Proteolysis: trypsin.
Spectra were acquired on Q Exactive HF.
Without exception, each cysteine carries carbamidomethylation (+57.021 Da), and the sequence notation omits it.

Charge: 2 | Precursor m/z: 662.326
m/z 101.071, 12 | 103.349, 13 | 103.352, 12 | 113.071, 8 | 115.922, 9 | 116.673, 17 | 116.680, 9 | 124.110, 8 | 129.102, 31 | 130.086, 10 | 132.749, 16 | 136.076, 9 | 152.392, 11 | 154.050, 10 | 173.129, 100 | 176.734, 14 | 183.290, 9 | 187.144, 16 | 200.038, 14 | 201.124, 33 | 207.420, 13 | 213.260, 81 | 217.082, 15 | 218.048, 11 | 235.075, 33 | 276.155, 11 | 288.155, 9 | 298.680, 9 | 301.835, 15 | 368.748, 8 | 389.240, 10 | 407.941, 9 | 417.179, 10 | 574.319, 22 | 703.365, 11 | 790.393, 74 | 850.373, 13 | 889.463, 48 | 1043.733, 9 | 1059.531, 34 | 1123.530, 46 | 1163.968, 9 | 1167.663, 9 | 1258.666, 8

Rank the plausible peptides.
TVSM[Oxidation]VSEGQLEK
Est. probability: 0.99
Other possibilities: none in contention

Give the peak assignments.
101.071 Q immonium, 129.102 y1-H2O, 130.086 y1-NH3, 173.129 a2, 201.124 b2, 217.082 int(SE), 235.075 int(SM[Oxidation]), 276.155 y2, 288.155 b3, 389.240 y3, 417.179 b4-H2O, 574.319 y5, 703.365 y6, 790.393 y7, 889.463 y8, 1059.531 y10-CH4SO, 1123.530 y10